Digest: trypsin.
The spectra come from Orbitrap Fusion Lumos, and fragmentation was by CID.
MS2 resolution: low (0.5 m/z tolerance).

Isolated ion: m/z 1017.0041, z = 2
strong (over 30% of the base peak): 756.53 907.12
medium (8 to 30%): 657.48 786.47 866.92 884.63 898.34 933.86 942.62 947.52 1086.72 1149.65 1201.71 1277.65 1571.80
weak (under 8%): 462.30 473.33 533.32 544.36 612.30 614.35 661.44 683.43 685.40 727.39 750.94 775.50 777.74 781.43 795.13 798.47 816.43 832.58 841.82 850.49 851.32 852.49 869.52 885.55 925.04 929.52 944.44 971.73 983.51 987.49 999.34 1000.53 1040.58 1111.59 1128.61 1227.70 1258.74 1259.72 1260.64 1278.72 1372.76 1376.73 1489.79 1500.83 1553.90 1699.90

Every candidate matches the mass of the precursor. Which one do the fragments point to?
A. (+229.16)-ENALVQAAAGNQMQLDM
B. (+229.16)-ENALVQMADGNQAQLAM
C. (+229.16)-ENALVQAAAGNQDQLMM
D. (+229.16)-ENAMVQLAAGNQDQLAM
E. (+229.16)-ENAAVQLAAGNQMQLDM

(+229.16)-ENALVQMADGNQAQLAM, listed as B. Series b and y, matched ions: 9 for A, 22 for B, 9 for C, 9 for D and 3 for E.

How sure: very high, 99%
What each peak is: 462.30 = y4 | 533.32 = y5 | 544.36 = b3 | 657.48 = b4 | 661.44 = y6 | 756.53 = b5 | 775.50 = y7 | 832.58 = y8 | 884.63 = b6 | 885.55 = b6 M+1 | 947.52 = y9 | 1000.53 = y10-18 | 1086.72 = b8 | 1149.65 = y11 | 1201.71 = b9 | 1258.74 = b10 | 1277.65 = y12 | 1278.72 = y12 M+1 | 1372.76 = b11 | 1376.73 = y13 | 1489.79 = y14 | 1500.83 = b12 | 1571.80 = b13 | 1699.90 = b14